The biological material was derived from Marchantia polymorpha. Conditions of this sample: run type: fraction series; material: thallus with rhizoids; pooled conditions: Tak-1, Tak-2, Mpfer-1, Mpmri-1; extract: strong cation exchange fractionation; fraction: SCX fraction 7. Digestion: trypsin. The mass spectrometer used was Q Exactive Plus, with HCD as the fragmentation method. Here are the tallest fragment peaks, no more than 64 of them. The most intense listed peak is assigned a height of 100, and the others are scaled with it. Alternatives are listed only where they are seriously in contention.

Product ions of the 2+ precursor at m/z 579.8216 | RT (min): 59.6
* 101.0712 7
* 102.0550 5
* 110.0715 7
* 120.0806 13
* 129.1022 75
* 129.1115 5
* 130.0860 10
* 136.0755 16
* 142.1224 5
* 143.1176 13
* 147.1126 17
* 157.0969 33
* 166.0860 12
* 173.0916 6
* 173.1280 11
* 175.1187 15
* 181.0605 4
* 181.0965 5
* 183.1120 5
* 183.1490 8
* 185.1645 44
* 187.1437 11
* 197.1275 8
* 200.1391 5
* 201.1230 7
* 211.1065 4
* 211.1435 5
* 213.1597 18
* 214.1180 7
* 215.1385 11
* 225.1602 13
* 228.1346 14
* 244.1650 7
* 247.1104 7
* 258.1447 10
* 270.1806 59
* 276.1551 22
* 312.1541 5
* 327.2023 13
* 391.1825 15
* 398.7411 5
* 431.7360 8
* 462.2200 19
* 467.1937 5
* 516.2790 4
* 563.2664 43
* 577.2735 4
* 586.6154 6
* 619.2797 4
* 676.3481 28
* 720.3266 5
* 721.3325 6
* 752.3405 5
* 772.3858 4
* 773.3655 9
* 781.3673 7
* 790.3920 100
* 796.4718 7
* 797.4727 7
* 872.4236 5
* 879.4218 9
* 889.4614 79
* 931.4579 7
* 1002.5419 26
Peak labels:
- 147.1126: y1
- 276.1551: y2
- 391.1825: y3
- 462.2200: y4
- 563.2664: y5
- 676.3481: y6
- 790.3920: y7
- 889.4614: y8
- 1002.5419: y9
- 157.0969: b2
- 270.1806: b3
- 130.0860: y1-NH3
- 258.1447: y2-H2O
- 772.3858: y7-H2O
- 773.3655: y7-NH3
- 129.1022: a2
- 173.0916: int. TA
- 185.1645: int. VI-CO
- 187.1437: int. LT-CO
- 197.1275: int. LT-H2O
- 200.1391: int. NL-CO
- 213.1597: int. VI
- 214.1180: int. VN
- 215.1385: int. LT
- 228.1346: int. NL
- 327.2023: int. IVN
- 102.0550: imm(E)
Suggested sequence: GVIVNLTADEK (prob. 99%)
Modified residues: none | Molecular formula: C50H87N13O18 | Theoretical neutral mass: 1157.6292 Da | Precursor error: -0.5 ppm | Bond coverage: 9 of 10 | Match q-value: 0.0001 | Observed mass: 1157.629 Da | Order not fixed by the main ion series: G1-V2